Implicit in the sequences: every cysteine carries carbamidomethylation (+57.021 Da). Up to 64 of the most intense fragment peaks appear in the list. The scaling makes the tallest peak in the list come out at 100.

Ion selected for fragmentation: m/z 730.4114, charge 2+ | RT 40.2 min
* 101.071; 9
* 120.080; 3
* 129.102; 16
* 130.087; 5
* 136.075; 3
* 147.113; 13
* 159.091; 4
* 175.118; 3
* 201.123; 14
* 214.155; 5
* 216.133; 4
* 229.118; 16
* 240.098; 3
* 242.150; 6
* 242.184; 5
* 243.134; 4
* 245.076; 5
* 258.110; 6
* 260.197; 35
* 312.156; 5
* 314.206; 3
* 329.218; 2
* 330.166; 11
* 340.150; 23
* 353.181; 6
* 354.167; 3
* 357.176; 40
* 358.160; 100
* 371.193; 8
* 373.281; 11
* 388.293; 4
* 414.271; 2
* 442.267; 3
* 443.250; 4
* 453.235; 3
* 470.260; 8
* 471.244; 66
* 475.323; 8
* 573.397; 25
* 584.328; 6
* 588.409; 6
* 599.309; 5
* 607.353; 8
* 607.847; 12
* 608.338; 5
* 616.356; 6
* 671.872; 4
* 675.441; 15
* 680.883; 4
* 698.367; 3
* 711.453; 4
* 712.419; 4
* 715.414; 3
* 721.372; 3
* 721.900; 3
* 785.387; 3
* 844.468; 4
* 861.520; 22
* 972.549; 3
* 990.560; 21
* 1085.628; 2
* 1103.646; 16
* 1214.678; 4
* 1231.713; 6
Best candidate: VEQLEWSLSKLK, 99%
Monoisotopic mass: 1458.8082 Da
Share of listed intensity explained: 58%
Cleavages seen: 11 of 11
Measured neutral mass: 1458.808 Da
Residues whose order the peaks leave open: none
Ion assignments: 101.071 is Q immonium, 129.102 is y1-H2O, 130.087 is y1-NH3, 147.113 is y1, 159.091 is W immonium, 201.123 is a2, 214.155 is internal QL-CO, 216.133 is internal SK, 229.118 is b2, 240.098 is internal EQ-H2O, 242.150 is internal QL, 243.134 is internal LE, 258.110 is internal EQ, 260.197 is y2, 329.218 is y6-H2O^2, 340.150 is b3-NH3, 353.181 is internal EQL-H2O, 357.176 is b3, 371.193 is internal EQL, 388.293 is y3, 442.267 is a4, 453.235 is b4-NH3, 470.260 is b4, 475.323 is y4, 588.409 is y5, 599.309 is b5, 607.353 is y10-H2O^2, 607.847 is y10-NH3^2, 616.356 is y10^2, 671.872 is y11-H2O^2, 675.441 is y6, 680.883 is y11^2, 721.900 is precursor-NH3^2, 785.387 is b6, 861.520 is y7, 972.549 is y8-H2O, 990.560 is y8, 1085.628 is y9-H2O, 1103.646 is y9, 1214.678 is y10-NH3, 1231.713 is y10

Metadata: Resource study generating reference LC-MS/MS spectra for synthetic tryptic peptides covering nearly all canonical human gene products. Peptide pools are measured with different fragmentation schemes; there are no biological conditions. Conditions of this sample: run type: standard. Fragmentation = HCD. The sample consists of synthetic peptides.